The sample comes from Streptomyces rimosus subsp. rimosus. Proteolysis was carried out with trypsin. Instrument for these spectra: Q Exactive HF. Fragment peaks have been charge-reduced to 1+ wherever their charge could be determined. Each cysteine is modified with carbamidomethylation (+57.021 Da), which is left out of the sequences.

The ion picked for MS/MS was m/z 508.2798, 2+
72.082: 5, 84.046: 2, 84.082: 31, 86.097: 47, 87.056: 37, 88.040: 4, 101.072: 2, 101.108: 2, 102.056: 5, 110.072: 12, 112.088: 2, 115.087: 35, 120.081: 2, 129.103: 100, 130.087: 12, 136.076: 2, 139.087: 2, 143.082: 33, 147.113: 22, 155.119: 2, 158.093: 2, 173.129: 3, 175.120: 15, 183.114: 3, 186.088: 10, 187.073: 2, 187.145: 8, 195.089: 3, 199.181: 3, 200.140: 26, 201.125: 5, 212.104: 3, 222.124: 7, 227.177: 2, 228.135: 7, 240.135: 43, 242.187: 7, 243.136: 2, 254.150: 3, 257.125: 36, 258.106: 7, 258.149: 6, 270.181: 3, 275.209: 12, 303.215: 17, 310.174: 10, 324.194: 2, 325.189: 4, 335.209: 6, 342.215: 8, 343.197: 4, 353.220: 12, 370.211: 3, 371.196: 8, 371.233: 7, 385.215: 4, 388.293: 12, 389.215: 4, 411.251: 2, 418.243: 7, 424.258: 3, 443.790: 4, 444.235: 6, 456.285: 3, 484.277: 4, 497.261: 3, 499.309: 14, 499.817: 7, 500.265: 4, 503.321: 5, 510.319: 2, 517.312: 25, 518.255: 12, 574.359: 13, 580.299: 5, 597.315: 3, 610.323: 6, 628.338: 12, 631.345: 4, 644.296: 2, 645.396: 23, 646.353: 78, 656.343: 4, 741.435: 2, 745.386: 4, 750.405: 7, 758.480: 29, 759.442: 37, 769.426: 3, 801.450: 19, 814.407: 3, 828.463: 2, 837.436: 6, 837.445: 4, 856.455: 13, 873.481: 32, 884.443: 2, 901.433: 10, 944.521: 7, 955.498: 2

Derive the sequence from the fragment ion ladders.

The precursor ion at m/z 508.2798 carries charge 2+, so its neutral mass is 1014.545 Da.

The y series is read from the C-terminus and starts from water plus a proton (19.018):
y1 147.113: +128.095 = K
y2 303.215: +156.102 = R
y3 418.243: +115.028 = D
y4 517.312: +99.069 = V
y5 646.353: +129.041 = E
y6 759.442: +113.089 = L/I
y7 873.481: +114.039 = N
y8 944.521: +71.040 = A
The last y ion falls 71.03 short of MH+, which corresponds to A

Reading the b ions from the N-terminus, with a proton (1.007) as the start:
b2 143.082: +142.075 = tentatively A + A
b3 257.125: +114.043 = N
b4 370.211: +113.086 = L/I

So the match is AANIEVDRK, and its mass works out to 1014.546 Da. The ladders do not distinguish L from I.

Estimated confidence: very strong, 99%
Assignments:
m/z 72.082: V immonium
m/z 84.046: E-H2O immonium
m/z 84.082: K-NH3 immonium
m/z 86.097: L/I immonium
m/z 87.056: N immonium
m/z 88.040: D immonium
m/z 101.108: K immonium
m/z 102.056: E immonium
m/z 112.088: R-NH3 immonium
m/z 115.087: a2
m/z 129.103: y1-H2O
m/z 130.087: y1-NH3
m/z 143.082: b2
m/z 147.113: y1
m/z 257.125: b3
m/z 303.215: y2
m/z 342.215: a4
m/z 370.211: b4
m/z 418.243: y3
m/z 517.312: y4
m/z 628.338: y5-H2O
m/z 646.353: y5
m/z 741.435: y6-H2O
m/z 759.442: y6
m/z 856.455: y7-NH3
m/z 873.481: y7
m/z 944.521: y8